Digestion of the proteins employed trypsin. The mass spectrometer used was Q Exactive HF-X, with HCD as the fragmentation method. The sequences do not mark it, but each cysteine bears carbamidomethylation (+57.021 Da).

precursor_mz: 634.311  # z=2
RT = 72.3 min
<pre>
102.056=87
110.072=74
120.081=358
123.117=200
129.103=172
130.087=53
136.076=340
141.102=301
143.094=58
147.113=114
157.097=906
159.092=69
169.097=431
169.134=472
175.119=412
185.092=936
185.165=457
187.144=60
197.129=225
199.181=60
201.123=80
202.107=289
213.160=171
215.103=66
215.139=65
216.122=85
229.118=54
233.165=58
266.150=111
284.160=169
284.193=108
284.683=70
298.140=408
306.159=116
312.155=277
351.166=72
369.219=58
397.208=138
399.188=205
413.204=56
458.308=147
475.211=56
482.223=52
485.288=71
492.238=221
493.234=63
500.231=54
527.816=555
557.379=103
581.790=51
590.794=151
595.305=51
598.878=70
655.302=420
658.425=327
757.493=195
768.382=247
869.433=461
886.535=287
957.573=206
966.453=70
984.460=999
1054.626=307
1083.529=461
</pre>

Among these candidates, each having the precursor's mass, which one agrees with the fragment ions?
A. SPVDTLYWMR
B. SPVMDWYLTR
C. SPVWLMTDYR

The answer is A.

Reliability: 99%
Assignments:
175.119	y1
306.159	y2
492.238	y3
655.302	y4
768.382	y5
869.433	y6
984.460	y7
1083.529	y8
590.794	y9++
185.092	b2
284.160	b3
399.188	b4
500.231	b5
475.211	y3-NH3
966.453	y7-H2O
581.790	y9-H2O++
266.150	b3-H2O
482.223	b5-H2O
595.305	b6-H2O
157.097	a2
169.134	int PV-CO
187.144	int TL-CO
197.129	int PV
215.103	int VD
215.139	int TL
312.155	int PVD
413.204	int PVDT
136.076	immonium Y
159.092	immonium W
Likely interfering peptide: IVPAEVTVGLLR (2+, m/z 633.89): b2 213.160, y4 458.308, y5 557.379, y6 658.425, y7 757.493, y8 886.535, y9 957.573, y10 1054.626